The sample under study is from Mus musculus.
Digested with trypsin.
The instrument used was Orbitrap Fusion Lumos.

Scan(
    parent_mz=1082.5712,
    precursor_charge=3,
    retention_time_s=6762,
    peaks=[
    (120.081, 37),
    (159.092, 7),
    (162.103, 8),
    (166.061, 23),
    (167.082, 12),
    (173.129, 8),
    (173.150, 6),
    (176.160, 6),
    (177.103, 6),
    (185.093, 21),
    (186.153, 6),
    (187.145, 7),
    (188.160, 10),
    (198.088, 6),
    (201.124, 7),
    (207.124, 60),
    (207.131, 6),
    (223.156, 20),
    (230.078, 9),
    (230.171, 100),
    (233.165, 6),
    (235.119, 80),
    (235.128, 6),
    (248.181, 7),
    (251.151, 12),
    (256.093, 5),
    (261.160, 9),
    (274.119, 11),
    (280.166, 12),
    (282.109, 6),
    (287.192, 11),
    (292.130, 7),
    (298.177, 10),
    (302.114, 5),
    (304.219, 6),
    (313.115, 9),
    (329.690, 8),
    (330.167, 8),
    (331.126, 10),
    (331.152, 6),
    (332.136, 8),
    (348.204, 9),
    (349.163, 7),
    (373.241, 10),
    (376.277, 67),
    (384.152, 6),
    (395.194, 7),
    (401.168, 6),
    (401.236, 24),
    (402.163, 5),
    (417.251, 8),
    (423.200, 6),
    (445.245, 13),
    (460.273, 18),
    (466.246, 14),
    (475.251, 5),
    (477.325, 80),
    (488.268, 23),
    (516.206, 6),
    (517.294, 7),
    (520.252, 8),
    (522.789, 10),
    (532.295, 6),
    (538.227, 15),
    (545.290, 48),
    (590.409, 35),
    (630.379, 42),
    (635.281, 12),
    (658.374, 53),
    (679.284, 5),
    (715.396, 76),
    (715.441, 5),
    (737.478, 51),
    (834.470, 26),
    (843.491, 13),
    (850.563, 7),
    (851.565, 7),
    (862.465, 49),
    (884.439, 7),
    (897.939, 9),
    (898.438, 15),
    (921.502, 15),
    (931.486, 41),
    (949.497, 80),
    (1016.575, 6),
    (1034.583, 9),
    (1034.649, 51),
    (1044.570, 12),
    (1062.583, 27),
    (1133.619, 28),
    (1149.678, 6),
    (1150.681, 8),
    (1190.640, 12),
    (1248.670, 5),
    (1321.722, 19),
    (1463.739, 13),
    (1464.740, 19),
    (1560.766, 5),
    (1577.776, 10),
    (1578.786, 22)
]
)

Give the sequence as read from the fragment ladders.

Given a precursor m/z of 1082.5712 and a charge of 3+, the neutral mass equals 3244.692 Da.

The y series goes from the C-terminus, and its starting value is water plus a proton (19.018):
y1 376.277: +357.259 = K(+229.16)
y2 477.325: +101.048 = T
y3 590.409: +113.084 = L/I
y4 737.478: +147.069 = F
y5 850.563: +113.085 = L/I
y7 1034.649: +184.086 = a gap (could be P + S, in either order)
y8 1149.678: +115.029 = D
y10 1321.722: +172.044 = a gap (could be D + G, in either order)
The last y ion falls 1923.98 short of MH+, which corresponds to an unread stretch

b ladder, read from the N-terminal end, beginning with a proton (1.007):
b1 287.192: +286.185 = G with the terminal +229.16
b2 401.236: +114.044 = N
b3 488.268: +87.032 = S
b4 545.290: +57.022 = G
b5 658.374: +113.084 = L/I
b6 715.396: +57.022 = G
b7 862.465: +147.069 = F
b8 949.497: +87.032 = S
b9 1062.583: +113.086 = L/I
b10 1133.619: +71.036 = A
b11 1190.640: +57.021 = G
b(n) 1463.739: +273.099 = a gap (could be C(+57.02) + L/I, or S + W, in either order)
b(n) 1577.776: +114.037 = N

From b 1577.776, y 1321.722 and the neutral mass: 347.21 = an unread stretch

Result: [TMT6plex]-GNSGLGFSLAG[gap 273.099]N[gap 347.21][gap 172.044]D[gap 184.086]LFLTK[TMT6plex], incomplete where a mass is shown. I and L are not distinguished.

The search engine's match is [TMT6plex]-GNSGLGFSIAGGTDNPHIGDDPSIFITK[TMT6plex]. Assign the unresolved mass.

273.099: GTD, 273.096 by calculation
347.21: PHI, 347.196 by calculation
172.044: GD, 172.048 by calculation
184.086: PS, 184.085 by calculation
Total: 3244.677 Da calculated, 3244.692 Da from the precursor.

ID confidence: near certain, 99%
Peak labels: 120.081 = immonium F; 167.082 = int. PS-H2O; 173.129 = int. SI-CO; 185.093 = int. PS; 201.124 = int. SI; 207.124 = int. PH-CO; 223.156 = int. HI-CO; 230.078 = int. DN; 230.171 = tag ion; 233.165 = int. IF-CO; 235.119 = int. PH; 251.151 = int. HI; 261.160 = int. IF; 274.119 = int. GFS-H2O; 280.166 = int. PSI-H2O; 287.192 = b1; 292.130 = int. GFS; 298.177 = int. PSI; 313.115 = int. TDN-H2O; 331.126 = int. TDN; 348.204 = int. PHI; 349.163 = int. NPH; 373.241 = a2; 376.277 = y1; 401.168 = int. IGDD; 401.236 = b2; 423.200 = int. HIGD; 445.245 = int. PSIF; 460.273 = a3; 477.325 = y2; 488.268 = b3; 517.294 = a4; 520.252 = int. PHIGD; 545.290 = b4; 590.409 = y3; 630.379 = a5; 635.281 = int. PHIGDD; 658.374 = b5; 715.396 = b6; 737.478 = y4; 834.470 = a7; 850.563 = y5; 851.565 = y5 M+1; 862.465 = b7; 897.939 = b17-NH3 2+; 898.438 = b17-NH3 2+ M+1; 921.502 = a8; 931.486 = b8-H2O; 949.497 = b8; 1034.583 = a9; 1034.649 = y7; 1044.570 = b9-H2O; 1062.583 = b9; 1133.619 = b10; 1149.678 = y8; 1150.681 = y8 M+1; 1190.640 = b11; 1321.722 = y10; 1463.739 = b14; 1464.740 = b14 M+1; 1560.766 = b15-NH3; 1577.776 = b15